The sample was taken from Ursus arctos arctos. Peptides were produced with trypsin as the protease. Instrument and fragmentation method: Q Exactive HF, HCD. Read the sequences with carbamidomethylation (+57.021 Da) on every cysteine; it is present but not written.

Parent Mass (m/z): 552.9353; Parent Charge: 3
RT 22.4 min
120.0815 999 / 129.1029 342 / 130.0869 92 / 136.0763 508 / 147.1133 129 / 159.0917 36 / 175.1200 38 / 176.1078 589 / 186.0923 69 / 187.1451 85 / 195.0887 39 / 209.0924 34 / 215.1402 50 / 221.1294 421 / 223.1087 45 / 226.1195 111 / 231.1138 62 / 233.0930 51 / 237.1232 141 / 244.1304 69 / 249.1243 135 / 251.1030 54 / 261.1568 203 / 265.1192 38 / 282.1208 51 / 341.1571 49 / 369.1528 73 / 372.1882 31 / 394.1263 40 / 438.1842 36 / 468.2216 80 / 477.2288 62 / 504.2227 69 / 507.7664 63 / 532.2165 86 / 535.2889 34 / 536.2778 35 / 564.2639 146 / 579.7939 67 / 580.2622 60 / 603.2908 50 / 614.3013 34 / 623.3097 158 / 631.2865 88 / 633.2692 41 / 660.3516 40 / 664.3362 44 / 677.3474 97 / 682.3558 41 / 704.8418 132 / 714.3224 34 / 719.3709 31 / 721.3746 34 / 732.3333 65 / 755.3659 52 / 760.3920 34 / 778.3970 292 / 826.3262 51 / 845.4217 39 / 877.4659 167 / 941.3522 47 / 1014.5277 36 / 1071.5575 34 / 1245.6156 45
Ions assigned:
147.1133: y1 +K
261.1568: y2 +N
477.2288: y4 +SE
564.2639: y5 +S
677.3474: y6 +L
778.3970: y7 +T
877.4659: y8 +V
1014.5277: y9 +H
507.7664: y9^2
536.2778: y10^2 +G
579.7939: y11^2 +S
1245.6156: y12 +S
623.3097: y12^2
704.8418: y13^2 +Y
755.3659: y14^2 +T
249.1243: b2 +FT
129.1029: y1-H2O
130.0869: y1-NH3
244.1304: y2-NH3
372.1882: y3-H2O
760.3920: y7-H2O
614.3013: y12-H2O^2
231.1138: b2-H2O
221.1294: a2
187.1451: int. TL-CO
195.0887: int. GH
215.1402: int. TL
223.1087: int. YS-CO
233.0930: int. YS-H2O
237.1232: int. TY-CO
251.1030: int. YS
265.1192: int. TY
282.1208: int. SGH
369.1528: int. SSGH
120.0815: immonium F
136.0763: immonium Y
Sequences that fit:
  FTYSSGHVTLSSENK	0.99
Calculated monoisotopic mass: 1655.7791 Da
Neutral mass: 1655.784 Da
Order not shown by the fragments: S12-E13